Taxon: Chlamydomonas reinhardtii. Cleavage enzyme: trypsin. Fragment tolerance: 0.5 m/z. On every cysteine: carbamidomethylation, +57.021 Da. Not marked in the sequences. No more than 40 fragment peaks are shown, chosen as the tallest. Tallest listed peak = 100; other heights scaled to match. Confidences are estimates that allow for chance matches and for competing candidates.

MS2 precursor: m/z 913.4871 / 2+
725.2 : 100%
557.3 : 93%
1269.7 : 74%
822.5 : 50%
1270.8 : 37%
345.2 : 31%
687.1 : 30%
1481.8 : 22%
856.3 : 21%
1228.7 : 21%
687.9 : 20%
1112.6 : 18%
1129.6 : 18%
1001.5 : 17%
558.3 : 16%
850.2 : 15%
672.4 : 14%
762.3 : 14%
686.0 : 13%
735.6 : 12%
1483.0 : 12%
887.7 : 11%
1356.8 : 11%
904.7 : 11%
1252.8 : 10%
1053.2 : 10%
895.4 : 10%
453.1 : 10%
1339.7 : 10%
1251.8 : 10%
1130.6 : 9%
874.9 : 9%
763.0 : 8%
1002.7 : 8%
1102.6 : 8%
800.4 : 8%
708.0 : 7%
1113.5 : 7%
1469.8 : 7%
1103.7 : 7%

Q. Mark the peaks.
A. 345.2 y3; 557.3 y5; 672.4 y6; 800.4 y7; 887.7 y8; 1001.5 y9; 1129.6 y10; 1228.7 y11; 1356.8 y12; 1469.8 y13; 735.6 y13 2+; 1269.7 b12; 1481.8 b14; 1112.6 y10-NH3; 1339.7 y12-NH3; 1251.8 b12-H2O; 1252.8 b12-NH3; 904.7 p-H2O 2+; 558.3 y5 M+1; 1002.7 y9 M+1; 1113.5 y10-NH3 M+1; 1130.6 y10 M+1; 1270.8 b12 M+1; 1483.0 b14 M+1

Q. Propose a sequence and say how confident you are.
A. LGSVLQVQNSKDPDGLR (prob. 99%)

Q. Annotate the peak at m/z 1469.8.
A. m/z 1469.8 is due to y13, that is, the last 13 residues (LQVQNSKDPDGLR), charge 1+.

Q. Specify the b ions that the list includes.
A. b12 and b14.